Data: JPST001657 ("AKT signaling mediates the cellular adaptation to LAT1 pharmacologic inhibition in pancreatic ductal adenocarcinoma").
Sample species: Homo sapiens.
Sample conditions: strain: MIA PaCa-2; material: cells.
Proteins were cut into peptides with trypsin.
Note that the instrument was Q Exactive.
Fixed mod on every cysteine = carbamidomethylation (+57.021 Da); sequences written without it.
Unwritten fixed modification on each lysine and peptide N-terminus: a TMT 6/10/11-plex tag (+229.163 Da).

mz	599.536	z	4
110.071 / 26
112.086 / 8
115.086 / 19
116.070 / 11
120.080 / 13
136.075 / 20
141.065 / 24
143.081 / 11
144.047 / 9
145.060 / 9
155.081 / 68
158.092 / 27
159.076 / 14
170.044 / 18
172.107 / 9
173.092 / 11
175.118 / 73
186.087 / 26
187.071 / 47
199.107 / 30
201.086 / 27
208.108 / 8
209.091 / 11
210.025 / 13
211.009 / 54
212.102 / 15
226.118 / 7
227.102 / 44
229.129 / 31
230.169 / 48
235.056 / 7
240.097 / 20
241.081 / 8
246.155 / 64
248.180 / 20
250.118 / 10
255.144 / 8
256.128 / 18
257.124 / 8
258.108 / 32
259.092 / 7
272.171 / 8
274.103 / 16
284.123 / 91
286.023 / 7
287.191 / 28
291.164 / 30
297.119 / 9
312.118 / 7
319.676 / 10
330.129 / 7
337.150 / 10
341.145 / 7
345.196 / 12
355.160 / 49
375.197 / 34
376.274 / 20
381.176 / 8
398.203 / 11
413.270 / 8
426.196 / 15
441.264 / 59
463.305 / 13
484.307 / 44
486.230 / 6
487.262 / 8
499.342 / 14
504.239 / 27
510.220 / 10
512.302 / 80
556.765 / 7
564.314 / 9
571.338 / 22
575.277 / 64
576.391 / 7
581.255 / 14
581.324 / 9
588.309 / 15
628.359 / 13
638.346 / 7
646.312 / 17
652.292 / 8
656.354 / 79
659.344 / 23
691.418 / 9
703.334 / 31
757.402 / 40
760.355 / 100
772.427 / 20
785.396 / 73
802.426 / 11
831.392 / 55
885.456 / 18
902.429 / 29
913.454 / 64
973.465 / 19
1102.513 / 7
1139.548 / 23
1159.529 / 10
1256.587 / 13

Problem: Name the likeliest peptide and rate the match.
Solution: GPGASGEQPEPGEAAAGGAAEEAR (high)

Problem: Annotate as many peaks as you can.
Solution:
immonium R-NH3 112.086
int AA-CO 115.086
int AS-H2O 141.065
int AA 143.081
int SG 145.060
int PG 155.081
y1-NH3 158.092
int AS 159.076
int EA-CO 173.092
y1 175.118
int AGG 186.087
int GE 187.071
int PE-CO 199.107
int EA 201.086
int PE-H2O 209.091
int QP 226.118
int PE 227.102
y2-NH3 229.129
cleaved tag 230.169
int EQ-H2O 240.097
int EE-H2O 241.081
y2 246.155
int AAGG 257.124
int EQ 258.108
int EE 259.092
int SGE 274.103
int EPG 284.123
b1 287.191
int AEE-H2O 312.118
int AEE 330.129
int EQP-H2O 337.150
int EQP 355.160
y3 375.197
int PEPG 381.176
a3 413.270
int PGEAA 426.196
b3 441.264
a4 484.307
y4-H2O 486.230
y4 504.239
int PEPGE 510.220
b4 512.302
y5 575.277
int PEPGEA 581.255
b5-H2O 581.324
a6 628.359
b6-H2O 638.346
y6 646.312
b6 656.354
y7 703.334
a7 757.402
y8 760.355
b7 785.396
y9 831.392
a8 885.456
y10 902.429
b8 913.454
y11 973.465
y12 1102.513
b10 1139.548
y13 1159.529
y14 1256.587